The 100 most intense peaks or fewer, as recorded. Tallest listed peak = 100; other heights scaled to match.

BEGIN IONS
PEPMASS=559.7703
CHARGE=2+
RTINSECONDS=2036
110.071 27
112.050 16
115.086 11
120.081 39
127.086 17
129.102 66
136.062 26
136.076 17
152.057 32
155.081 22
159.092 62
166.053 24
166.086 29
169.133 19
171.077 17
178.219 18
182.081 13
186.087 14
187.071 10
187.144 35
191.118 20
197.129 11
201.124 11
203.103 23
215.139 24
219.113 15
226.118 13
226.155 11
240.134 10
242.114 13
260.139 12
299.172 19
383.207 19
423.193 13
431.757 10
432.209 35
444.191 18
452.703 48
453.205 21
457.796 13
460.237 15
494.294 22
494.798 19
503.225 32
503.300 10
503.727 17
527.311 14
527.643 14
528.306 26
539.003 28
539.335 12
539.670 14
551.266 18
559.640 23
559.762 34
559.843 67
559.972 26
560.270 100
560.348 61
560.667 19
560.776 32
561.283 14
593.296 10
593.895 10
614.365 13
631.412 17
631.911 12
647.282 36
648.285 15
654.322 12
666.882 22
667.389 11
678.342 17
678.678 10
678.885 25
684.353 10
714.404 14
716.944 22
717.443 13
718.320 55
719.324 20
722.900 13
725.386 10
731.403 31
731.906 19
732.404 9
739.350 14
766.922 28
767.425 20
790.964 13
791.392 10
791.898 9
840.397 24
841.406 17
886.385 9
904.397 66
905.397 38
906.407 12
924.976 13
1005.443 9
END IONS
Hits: {"LTWASHEKM[Oxidation]": "near certain, 99%"}
Modifications: oxidation on M9
Intensity explained: 31%
Cleavages seen: 6 of 8
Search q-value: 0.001
Source protein: Protein S100-A9 (S100A9, P06702)
Protein positions: 86-94
Taxon: Homo sapiens
Identified fragments: 110.071 = H immonium, 159.092 = W immonium, 166.053 = y1, 187.144 = a2, 197.129 = b2-H2O, 215.139 = b2, 383.207 = b3-H2O, 423.193 = y3, 444.191 = y7-NH3²⁺, 452.703 = y7²⁺, 453.205 = y7²⁺ isotope, 503.225 = y8²⁺, 503.727 = y8²⁺ isotope, 647.282 = y5, 648.285 = y5 isotope, 654.322 = y6-CH4SO, 678.342 = b6-H2O, 718.320 = y6, 719.324 = y6 isotope, 840.397 = y7-CH4SO, 841.406 = y7-CH4SO isotope, 886.385 = y7-H2O, 904.397 = y7, 905.397 = y7 isotope, 906.407 = y7 2nd isotope, 1005.443 = y8

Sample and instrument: organism=Homo sapiens. Sample conditions: extract: HLA-I bound peptides (immunoprecipitation). Protease digestion: not performed. Instrument: Orbitrap Fusion Lumos; fragmentation: HCD.